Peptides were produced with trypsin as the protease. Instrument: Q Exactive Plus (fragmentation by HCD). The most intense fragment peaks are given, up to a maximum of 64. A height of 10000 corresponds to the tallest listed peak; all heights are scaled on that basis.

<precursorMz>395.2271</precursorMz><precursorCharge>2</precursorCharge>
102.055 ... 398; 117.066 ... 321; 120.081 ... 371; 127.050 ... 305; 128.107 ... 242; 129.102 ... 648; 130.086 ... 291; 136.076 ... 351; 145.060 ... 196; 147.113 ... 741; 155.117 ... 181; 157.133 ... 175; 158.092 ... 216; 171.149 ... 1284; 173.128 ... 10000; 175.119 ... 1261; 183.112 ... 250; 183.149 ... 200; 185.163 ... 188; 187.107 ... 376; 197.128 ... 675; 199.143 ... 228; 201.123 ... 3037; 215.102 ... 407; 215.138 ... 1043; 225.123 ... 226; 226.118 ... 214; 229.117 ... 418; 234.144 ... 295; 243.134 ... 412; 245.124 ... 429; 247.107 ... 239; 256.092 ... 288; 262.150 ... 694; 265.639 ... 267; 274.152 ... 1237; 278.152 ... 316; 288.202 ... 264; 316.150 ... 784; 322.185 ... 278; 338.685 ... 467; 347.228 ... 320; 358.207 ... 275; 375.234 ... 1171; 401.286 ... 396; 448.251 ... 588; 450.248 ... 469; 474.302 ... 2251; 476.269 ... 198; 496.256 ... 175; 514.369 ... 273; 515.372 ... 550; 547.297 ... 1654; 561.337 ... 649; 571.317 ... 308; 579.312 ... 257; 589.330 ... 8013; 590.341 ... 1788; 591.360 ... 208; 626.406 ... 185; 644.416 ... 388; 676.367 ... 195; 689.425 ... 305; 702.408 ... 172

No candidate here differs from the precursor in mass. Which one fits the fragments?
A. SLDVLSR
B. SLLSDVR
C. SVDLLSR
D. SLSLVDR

SLDVLSR, candidate A. The counts of b and y ions that match are 8 for A, 4 for B, 5 for C and 4 for D.

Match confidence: 0.99
Fragment assignments: 158.092 is y1-NH3 | 173.128 is a2 | 175.119 is y1 | 183.112 is b2-H2O | 187.107 is internal DV-CO | 201.123 is b2 | 215.102 is internal DV | 229.117 is internal LD | 245.124 is y2-NH3 | 262.150 is y2 | 316.150 is b3 | 358.207 is y3-NH3 | 375.234 is y3 | 474.302 is y4 | 571.317 is y5-H2O | 589.330 is y5 | 702.408 is y6